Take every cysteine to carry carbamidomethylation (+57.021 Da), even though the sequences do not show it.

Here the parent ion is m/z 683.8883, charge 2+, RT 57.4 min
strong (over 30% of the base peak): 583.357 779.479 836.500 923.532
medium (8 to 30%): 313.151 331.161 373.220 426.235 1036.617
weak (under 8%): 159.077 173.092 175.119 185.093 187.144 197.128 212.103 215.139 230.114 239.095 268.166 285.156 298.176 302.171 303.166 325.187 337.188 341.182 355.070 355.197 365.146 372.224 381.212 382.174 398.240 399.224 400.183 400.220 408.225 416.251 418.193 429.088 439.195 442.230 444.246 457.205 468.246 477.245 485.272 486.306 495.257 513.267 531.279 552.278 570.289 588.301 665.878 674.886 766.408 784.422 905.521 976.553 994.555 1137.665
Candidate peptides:
1. TGATISGPVPLPTR (secure)
Modifications: none; Chemical formula: C60H103N17O19; Precursor mass error: +0.3 ppm; Share of listed intensity explained: 88%; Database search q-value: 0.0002; From protein: Small ribosomal subunit protein uS10 (rpsJ, Q3ZZM5); Taxon: Dehalococcoides mccartyi; Neutral mass: 1365.762 Da; Residues the ladder does not order: T1-G2, P8-V9, P12-T13
Fragment assignments:
175.119 y1
373.220 y3
486.306 y4
583.357 y5
779.479 y7
836.500 y8
923.532 y9
1036.617 y10
1137.665 y11
159.077 b2
230.114 b3
331.161 b4
444.246 b5
531.279 b6
588.301 b7
784.422 b9
994.555 b11
905.521 y9-H2O
212.103 b3-H2O
313.151 b4-H2O
426.235 b5-H2O
513.267 b6-H2O
570.289 b7-H2O
766.408 b9-H2O
976.553 b11-H2O
303.166 a4
416.251 a5
674.886 precursor-H2O^2
173.092 int(AT)
187.144 int(TI-CO)
197.128 int(PV)
215.139 int(TI)
302.171 int(TIS)
341.182 int(SGPV)
355.197 int(ISGP)

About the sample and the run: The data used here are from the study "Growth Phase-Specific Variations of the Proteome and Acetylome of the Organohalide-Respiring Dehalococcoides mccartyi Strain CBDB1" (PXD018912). Biological source: Dehalococcoides mccartyi CBDB1. Sample conditions: strain: CBDB1; material: cells; medium: carbonate-buffered synthetic medium with acetate, hydrogen and 1,2,3-trichlorobenzene. Proteins were subjected to digestion with trypsin.